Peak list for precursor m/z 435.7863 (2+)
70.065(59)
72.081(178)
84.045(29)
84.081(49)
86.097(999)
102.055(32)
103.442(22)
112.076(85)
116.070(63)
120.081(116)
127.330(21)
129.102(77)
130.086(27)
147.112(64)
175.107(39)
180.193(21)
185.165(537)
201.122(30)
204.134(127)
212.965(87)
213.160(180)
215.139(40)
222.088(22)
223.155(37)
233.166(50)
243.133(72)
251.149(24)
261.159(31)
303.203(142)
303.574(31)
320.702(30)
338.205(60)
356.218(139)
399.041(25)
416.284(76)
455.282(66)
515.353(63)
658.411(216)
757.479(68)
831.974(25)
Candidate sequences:
1. IVE(+14.02)VLVGK: highly likely
Mods: methylation on E3 | Formula: C41H75N9O11 | Theoretical neutral mass: 869.5586 Da | Precursor mass error: -0.6 ppm | Intensity explained: 79% | Bonds covered: 7 of 7 | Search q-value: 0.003 | Taxon: Bos taurus | Measured neutral mass: 869.558 Da
Identified fragments: 72.081 is Imm-V, 84.081 is Imm-K-17, 86.097 is Imm-L/I, 129.102 is y_1-18, 130.086 is y_1-17, 147.112 is y_1, 185.165 is a_2, 204.134 is y_2, 213.160 is b_2, 215.139 is int(VE(+14.02)-28), 243.133 is int(VE(+14.02)), 303.203 is y_3, 320.702 is y_6-18(2+), 338.205 is b_3-18, 356.218 is b_3, 416.284 is y_4, 455.282 is b_4, 515.353 is y_5, 658.411 is y_6, 757.479 is y_7

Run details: The sample is from Bos taurus. Sample conditions: strain: German Holstein; material: kidney cortex and medulla; medium: total mixed ration, 15% crude protein. The proteins were cleaved with trypsin. Data were collected on Q Exactive HF.